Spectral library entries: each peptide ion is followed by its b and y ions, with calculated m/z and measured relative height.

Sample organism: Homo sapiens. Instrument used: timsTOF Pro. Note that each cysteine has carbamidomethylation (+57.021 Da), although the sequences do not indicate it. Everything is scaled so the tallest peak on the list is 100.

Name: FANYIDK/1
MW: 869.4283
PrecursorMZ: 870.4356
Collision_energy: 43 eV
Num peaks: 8
333.16 29 b3
375.22 59 y3
496.22 46 b4
538.29 100 y4
609.30 58 b5
652.33 85 y5
723.37 31 y6
724.33 55 b6

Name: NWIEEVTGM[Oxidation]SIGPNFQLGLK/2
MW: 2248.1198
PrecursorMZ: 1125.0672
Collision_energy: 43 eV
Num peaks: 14
301.13 64 b2
414.21 96 b3
543.26 91 b4
558.36 92 y5
672.30 87 b5
705.43 79 y6
771.37 81 b6
872.41 100 b7
916.53 61 y8
973.55 55 y9
1076.47 100 b9
1173.66 62 y11
1276.59 24 b11
1320.70 22 y12

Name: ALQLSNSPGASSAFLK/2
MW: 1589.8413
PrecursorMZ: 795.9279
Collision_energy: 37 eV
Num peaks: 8
407.27 71 y3
478.30 35 y4
565.33 69 y5
723.40 100 y7
877.48 40 y9
1113.55 18 b12
1184.59 23 b13
1444.74 62 b15

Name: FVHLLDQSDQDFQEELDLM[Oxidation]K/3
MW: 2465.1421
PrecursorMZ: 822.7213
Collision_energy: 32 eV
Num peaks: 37
294.15 41 y2
384.20 27 b3
407.23 29 y3
497.29 32 b4
511.25 62 y8(2+)
522.26 55 y4
528.26 62 b9(2+)
584.78 43 y9(2+)
592.29 50 b10(2+)
610.37 49 b5
635.34 48 y5
642.29 30 y10(2+)
649.80 74 b11(2+)
706.32 24 y11(2+)
723.34 33 b12(2+)
725.40 33 b6
763.84 42 y12(2+)
764.39 100 y6
787.37 45 b13(2+)
807.35 38 y13(2+)
851.89 36 b14(2+)
853.46 28 b7
893.43 47 y7
916.41 23 b15(2+)
928.90 44 y15(2+)
940.49 30 b8
985.44 41 y16(2+)
1021.49 60 y8
1030.47 42 b17(2+)
1055.52 87 b9
1087.01 30 b18(2+)
1110.51 56 y18(2+)
1168.56 23 y9
1183.57 26 b10
1283.58 18 y10
1298.60 15 b11
1445.67 15 b12

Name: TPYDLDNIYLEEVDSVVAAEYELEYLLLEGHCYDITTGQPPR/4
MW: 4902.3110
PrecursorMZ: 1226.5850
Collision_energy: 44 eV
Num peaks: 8
369.22 32 y3
655.35 47 y6
756.40 34 y7
819.35 32 b7
928.95 53 y16(2+)
932.44 48 b8
1095.50 100 b9
1469.70 13 y25(2+)

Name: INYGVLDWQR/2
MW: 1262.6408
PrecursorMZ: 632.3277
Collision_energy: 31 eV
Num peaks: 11
391.20 56 b3
448.22 82 b4
489.26 50 y3
547.29 100 b5
604.28 94 y4
717.37 67 y5
775.40 69 b7
816.44 43 y6
873.46 55 y7
1036.52 36 y8
1150.56 90 y9

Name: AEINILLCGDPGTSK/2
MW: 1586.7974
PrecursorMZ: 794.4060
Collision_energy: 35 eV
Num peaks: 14
314.17 63 b3
428.21 43 b4
489.27 60 y5
541.30 59 b5
654.38 14 b6
661.32 100 y7
767.47 23 b7
821.35 27 y8
927.50 16 b8
934.43 17 y9
1047.51 23 y10
1099.55 18 b10
1160.60 12 y11
1354.67 4 b13

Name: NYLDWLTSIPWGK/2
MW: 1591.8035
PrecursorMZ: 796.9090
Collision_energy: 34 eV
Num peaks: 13
278.11 98 b2
390.21 17 y3
391.20 43 b3
487.27 83 y4
506.22 100 b4
687.38 60 y6
692.30 33 b5
788.43 49 y7
805.39 37 b6
901.51 48 y8
1087.59 25 y9
1202.62 15 y10
1315.70 67 y11

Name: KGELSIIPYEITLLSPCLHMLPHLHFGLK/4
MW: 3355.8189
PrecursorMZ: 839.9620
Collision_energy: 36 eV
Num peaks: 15
565.81 100 b10(2+)
628.37 19 b6
741.45 81 b7
785.96 63 b14(2+)
829.47 60 b15(2+)
850.45 51 y14(2+)
851.49 24 y7
893.97 54 y15(2+)
948.54 35 y8
950.51 34 y16(2+)
1007.05 63 y17(2+)
1057.57 53 y18(2+)
1061.63 72 y9
1130.61 32 b10
1308.70 76 y22(2+)

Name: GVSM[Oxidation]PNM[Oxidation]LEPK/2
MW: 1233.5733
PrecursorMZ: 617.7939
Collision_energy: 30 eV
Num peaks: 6
244.17 83 y2
391.16 92 b4
486.29 86 y4
633.33 100 y5
844.42 39 y7
991.46 92 y8

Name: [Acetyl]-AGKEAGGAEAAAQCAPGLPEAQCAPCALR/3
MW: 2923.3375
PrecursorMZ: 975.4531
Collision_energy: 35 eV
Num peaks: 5
428.21 33 b4
588.27 32 y10(2+)
975.45 100 y8
975.45 79 b21(2+)
1313.59 48 y26(2+)